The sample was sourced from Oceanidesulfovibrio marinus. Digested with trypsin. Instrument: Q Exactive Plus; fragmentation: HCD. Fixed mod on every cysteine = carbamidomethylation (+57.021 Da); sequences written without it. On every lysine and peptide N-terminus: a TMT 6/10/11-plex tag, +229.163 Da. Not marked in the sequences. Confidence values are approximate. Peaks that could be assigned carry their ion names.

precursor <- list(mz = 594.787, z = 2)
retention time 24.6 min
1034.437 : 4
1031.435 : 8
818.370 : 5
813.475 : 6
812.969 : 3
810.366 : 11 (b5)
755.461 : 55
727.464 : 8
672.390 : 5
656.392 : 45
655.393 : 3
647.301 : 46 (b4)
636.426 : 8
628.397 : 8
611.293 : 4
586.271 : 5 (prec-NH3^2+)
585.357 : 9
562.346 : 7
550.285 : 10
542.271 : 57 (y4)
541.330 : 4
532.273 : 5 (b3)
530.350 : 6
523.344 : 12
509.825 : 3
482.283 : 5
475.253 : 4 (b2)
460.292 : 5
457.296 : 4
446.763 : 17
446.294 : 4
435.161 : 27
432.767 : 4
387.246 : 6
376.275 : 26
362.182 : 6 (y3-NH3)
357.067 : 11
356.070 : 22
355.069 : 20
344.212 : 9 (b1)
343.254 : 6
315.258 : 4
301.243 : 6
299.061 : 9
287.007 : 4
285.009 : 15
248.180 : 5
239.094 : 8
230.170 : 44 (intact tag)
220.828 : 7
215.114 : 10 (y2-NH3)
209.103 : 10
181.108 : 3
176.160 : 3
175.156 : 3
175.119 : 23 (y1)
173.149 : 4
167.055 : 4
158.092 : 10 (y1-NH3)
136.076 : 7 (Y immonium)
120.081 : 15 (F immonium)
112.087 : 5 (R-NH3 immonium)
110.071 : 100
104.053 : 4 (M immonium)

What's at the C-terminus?
Arginine (R)

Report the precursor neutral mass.
Applying (m/z − 1.00728) × 2 yields 1187.559 Da.

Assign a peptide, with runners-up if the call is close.
1. NMGN(+0.98)YFGR: almost certain, 99%

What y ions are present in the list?
y1 and y4.

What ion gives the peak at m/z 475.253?
That's b2 at m/z 475.253, in other words the first 2 residues (NM), charge 1+.